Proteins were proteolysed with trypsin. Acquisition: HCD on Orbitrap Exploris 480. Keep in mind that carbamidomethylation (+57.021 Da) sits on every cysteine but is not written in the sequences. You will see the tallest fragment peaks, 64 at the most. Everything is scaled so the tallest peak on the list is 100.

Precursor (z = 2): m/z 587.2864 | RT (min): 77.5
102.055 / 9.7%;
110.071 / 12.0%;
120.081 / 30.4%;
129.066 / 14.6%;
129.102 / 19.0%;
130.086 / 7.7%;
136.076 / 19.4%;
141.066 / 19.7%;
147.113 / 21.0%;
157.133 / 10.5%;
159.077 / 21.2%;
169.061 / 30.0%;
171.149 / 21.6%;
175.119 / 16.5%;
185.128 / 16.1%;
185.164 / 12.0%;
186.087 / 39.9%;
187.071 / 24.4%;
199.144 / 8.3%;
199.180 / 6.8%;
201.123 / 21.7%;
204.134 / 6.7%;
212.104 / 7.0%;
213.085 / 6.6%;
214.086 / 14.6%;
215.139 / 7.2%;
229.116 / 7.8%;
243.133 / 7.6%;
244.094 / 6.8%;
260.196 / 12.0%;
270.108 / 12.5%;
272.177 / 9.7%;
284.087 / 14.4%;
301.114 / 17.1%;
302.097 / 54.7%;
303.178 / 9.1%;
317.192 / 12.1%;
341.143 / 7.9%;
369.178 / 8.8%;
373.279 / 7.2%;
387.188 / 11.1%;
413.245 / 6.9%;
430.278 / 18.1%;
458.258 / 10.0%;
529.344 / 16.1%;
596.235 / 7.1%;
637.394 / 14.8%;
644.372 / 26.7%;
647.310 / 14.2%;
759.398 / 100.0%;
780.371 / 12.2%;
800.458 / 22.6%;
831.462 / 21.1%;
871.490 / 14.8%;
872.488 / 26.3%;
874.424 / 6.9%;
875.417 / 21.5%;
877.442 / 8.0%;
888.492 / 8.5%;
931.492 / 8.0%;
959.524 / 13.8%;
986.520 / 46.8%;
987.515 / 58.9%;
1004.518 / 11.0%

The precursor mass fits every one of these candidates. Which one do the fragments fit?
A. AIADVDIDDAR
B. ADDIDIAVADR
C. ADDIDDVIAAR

C, ADDIDDVIAAR. Matched b and y ion counts: 2 for A, 7 for B and 10 for C.

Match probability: 0.90
Marked peaks: a(2) 159.077, b(2)-H2O 169.061, y(1) 175.119, b(2) 187.071, b(3)-H2O 284.087, b(3) 302.097, y(3) 317.192, y(4) 430.278, y(5) 529.344, y(6) 644.372, y(7) 759.398, y(8) 872.488, y(9) 987.515
Likely interfering peptide: DPGAPPVDYIK (2+), giving y(1) 147.113, b(2) 213.085, y(2) 260.196, b(3) 270.108, b(4) 341.143, y(7) 831.462, y(9) 959.524